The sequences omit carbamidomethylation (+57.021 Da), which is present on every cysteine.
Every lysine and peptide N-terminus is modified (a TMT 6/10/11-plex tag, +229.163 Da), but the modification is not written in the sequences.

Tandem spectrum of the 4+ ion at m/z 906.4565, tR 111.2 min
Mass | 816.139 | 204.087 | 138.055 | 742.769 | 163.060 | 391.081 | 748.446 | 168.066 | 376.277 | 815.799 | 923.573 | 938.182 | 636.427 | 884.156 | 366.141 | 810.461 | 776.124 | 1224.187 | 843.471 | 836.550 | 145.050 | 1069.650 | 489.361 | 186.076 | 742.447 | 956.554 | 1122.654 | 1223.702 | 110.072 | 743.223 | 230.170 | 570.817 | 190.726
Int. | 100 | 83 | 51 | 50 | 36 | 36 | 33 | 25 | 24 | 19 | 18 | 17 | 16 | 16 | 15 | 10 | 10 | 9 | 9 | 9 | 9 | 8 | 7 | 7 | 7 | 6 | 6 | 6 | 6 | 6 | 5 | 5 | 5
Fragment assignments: 376.277 is y1 +K; 489.361 is y2 +L; 636.427 is y3 +F; 836.550 is y5 +SI; 923.573 is y6 +S; 843.471 is b6; 956.554 is b7 +L; 1069.650 is b8 +L; 138.055 is ox HexNAc fragment; 168.066 is ox HexNAc-2H2O; 186.076 is ox HexNAc-H2O; 204.087 is ox HexNAc; 366.141 is ox HexHexNAc; 748.446 is Y0 3+; 816.139 is Y1 3+; 1223.702 is Y1 2+; 110.072 is Imm-H; 230.170 is cleaved tag
Best match: LSALDNLLN(+1378.48)HSSIFLK picked at isotope +1 - very likely
Molecular formula: C149[13C]8H259N25[15N]2O68
Monoisotopic mass: 3620.7848 Da
Intensity explained: 64%
Backbone bonds with an ion: 8 of 15
Protein: Hypoxia up-regulated protein 1 (Hyou1, Q9JKR6)
Protein positions: 822-837
Organism: Mus musculus
Precursor neutral mass: 3621.797 Da (M+1 peak)

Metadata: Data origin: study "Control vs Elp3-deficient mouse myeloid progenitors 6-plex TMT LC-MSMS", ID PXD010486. Sample: Mus musculus. The study asks how loss of the tRNA-modifying Elongator subunit Elp3 changes the proteome of mouse bone marrow myeloid progenitors. Three pooled control (Elp3fl/fl) and three Elp3-deficient (Elp3fl/fl vav-iCre) samples were labelled with TMT 6-plex, combined and analysed together. FACS-sorted Lin- Sca1- Kit+ cells; RIPA lysis, methanol-chloroform precipitation, TCEP/iodoacetamide, trypsin; TMT 6-plex labelling, offline C18 reversed-phase fractionation into 10 pools; nanoLC C18, Q Exactive Plus, top-20 DDA HCD. The proteins underwent trypsin digestion.